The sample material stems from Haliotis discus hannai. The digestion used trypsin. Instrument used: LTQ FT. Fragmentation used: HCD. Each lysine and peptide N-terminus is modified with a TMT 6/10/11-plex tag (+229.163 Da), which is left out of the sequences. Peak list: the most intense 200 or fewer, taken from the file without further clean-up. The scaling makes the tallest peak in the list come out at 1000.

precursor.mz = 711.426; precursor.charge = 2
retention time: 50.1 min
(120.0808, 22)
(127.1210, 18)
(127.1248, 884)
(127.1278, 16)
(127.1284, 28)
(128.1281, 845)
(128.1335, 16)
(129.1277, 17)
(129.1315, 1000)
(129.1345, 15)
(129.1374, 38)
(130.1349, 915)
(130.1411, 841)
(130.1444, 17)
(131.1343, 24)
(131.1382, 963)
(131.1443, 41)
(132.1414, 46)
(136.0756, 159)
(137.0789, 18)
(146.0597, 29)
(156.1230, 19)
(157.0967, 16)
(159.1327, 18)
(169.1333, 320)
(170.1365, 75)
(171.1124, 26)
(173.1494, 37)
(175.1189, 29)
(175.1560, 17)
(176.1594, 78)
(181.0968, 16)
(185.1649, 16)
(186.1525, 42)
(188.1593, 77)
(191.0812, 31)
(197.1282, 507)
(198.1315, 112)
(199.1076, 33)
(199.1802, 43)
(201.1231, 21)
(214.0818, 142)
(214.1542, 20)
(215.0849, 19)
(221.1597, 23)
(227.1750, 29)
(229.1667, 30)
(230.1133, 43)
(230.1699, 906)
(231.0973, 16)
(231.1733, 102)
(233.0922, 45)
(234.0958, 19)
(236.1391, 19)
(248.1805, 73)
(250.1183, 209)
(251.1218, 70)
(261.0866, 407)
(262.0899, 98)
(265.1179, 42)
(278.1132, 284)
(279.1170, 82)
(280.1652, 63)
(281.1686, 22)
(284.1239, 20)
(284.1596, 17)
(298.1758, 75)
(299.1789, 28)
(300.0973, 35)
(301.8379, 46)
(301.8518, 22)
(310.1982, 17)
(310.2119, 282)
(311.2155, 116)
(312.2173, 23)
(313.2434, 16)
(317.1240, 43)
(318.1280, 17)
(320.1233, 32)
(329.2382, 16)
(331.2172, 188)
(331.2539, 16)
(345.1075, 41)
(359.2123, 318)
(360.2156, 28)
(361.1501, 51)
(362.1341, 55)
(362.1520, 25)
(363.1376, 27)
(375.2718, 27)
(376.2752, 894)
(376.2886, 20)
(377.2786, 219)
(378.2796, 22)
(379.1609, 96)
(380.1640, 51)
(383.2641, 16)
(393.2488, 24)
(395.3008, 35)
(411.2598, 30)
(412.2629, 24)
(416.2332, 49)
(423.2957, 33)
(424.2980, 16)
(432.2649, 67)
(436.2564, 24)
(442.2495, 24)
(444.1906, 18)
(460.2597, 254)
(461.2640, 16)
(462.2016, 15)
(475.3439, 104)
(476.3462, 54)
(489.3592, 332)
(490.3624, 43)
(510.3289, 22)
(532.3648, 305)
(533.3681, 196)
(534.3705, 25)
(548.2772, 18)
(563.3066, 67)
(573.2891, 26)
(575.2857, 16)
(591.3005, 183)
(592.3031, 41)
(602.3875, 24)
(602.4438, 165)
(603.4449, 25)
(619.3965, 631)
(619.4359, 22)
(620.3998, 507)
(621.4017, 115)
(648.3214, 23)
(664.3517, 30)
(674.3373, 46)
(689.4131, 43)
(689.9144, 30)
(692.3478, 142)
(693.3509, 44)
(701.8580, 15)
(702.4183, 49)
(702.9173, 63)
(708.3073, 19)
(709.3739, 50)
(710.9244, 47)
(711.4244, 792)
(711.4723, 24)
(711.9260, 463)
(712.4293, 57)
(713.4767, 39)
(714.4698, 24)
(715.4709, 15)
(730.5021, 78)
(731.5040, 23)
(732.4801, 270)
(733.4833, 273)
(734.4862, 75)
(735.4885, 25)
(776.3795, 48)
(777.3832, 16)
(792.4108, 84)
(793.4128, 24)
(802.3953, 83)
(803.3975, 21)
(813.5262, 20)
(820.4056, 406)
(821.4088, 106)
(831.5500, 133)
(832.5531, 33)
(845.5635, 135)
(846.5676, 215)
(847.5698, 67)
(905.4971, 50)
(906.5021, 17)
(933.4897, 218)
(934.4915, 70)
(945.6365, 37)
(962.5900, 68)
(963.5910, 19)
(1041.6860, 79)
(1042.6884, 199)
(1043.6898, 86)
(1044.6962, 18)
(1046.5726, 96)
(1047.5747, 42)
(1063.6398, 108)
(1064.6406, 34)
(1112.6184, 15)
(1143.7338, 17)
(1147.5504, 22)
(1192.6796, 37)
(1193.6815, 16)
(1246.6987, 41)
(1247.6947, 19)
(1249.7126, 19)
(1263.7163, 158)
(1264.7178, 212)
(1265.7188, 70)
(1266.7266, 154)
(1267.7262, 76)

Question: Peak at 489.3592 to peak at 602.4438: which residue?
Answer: Difference 113.0846, in line with leucine or isoleucine (L/I) (residue mass 113.0841).

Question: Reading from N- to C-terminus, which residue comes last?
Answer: Lysine (K).

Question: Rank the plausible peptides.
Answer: ETMTQILK 99%

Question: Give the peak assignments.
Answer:
129.1315	reporter
131.1382	reporter
130.1349	reporter
230.1699	intact tag
376.2752	y1
127.1248	reporter
128.1281	reporter
130.1411	reporter
711.4244	prec^2
711.9260	prec^2 M+1
820.4056	b5
489.3592	y2
359.2123	b1
460.2597	b2
377.2786	y1 M+1
933.4897	b6
331.2172	a1
591.3005	b3
602.4438	y3
692.3478	b4
831.5500	y5
1063.6398	y7
821.4088	b5 M+1
231.1733	intact tag M+1
1046.5726	b7
792.4108	a5
802.3953	b5-H2O
730.5021	y4
934.4915	b6 M+1
962.5900	y6
563.3066	a3
432.2649	a2
702.9173	prec-NH3^2
712.4293	prec^2 M+2
905.4971	a6
702.4183	prec-H2O^2
132.1414	reporter M+1
674.3373	b4-H2O
693.3509	b4 M+1
490.3624	y2 M+1
1047.5747	b7 M+1
592.3031	b3 M+1
131.1443	reporter
713.4767	y4-NH3
129.1374	reporter
1064.6406	y7 M+1
832.5531	y5 M+1
664.3517	a4
360.2156	b1 M+1
127.1284	reporter
573.2891	b3-H2O
603.4449	y3 M+1
442.2495	b2-H2O
131.1343	reporter
793.4128	a5 M+1
731.5040	y4 M+1
378.2796	y1 M+2
803.3975	b5-H2O M+1
963.5910	y6 M+1
127.1210	reporter
130.1444	reporter
906.5021	a6 M+1
129.1277	reporter
461.2640	b2 M+1
127.1278	reporter
128.1335	reporter
462.2016	internal-TMTQ
129.1345	reporter

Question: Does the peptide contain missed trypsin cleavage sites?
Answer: No missed cleavages.

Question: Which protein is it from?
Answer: non-specific serine/threonine protein kinase (S6K, A0A8F5XZH4), residues 219 to 226.